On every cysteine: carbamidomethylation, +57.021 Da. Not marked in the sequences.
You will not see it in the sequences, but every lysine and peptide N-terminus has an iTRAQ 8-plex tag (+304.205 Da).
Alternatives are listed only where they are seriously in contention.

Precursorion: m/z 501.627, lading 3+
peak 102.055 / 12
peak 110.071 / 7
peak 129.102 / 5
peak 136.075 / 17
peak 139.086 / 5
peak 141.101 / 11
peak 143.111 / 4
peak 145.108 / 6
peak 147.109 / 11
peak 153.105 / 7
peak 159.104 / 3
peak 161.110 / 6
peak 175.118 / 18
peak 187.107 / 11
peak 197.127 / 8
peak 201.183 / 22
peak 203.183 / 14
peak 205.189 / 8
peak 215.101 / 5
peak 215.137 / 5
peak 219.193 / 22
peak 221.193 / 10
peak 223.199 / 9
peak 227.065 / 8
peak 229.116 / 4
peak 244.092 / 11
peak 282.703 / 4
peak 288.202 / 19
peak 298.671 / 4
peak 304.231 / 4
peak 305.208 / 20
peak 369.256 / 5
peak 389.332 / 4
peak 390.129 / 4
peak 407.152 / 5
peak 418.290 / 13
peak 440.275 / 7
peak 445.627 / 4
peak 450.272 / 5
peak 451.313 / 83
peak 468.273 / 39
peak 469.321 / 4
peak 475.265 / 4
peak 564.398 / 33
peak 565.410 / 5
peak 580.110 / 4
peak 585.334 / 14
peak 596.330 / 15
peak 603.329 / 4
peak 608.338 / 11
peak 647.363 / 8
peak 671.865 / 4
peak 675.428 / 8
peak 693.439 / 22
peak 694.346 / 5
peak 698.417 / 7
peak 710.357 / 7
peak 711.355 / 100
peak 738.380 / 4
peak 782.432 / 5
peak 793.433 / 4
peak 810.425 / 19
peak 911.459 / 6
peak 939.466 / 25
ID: YQDVEIK, 99%
Modifications: only the fixed ones
Calculated mass: 1501.8602 Da
Intensity explained: 56%
Bonds covered: 6 of 6
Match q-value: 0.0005
Observed mass: 1501.859 Da
Order not shown by the fragments: none
Ions assigned:
711.355 → b3+
451.313 → y1+
468.273 → b1+
564.398 → y2+
939.466 → b5+
693.439 → y3+
305.208 → whole tag
810.425 → b4+
136.075 → immonium Y
596.330 → b2+
102.055 → immonium E
187.107 → DV-CO internal
244.092 → QD internal
675.428 → y3-H2O+
440.275 → a1+
782.432 → a4+
215.101 → DV internal
229.116 → VE internal
282.703 → y2++

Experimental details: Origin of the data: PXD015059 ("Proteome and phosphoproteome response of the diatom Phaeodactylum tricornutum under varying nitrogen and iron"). Sample origin: Phaeodactylum tricornutum. Experimental condition: material: cells. Digested with trypsin. The instrument in this experiment was LTQ Orbitrap Velos.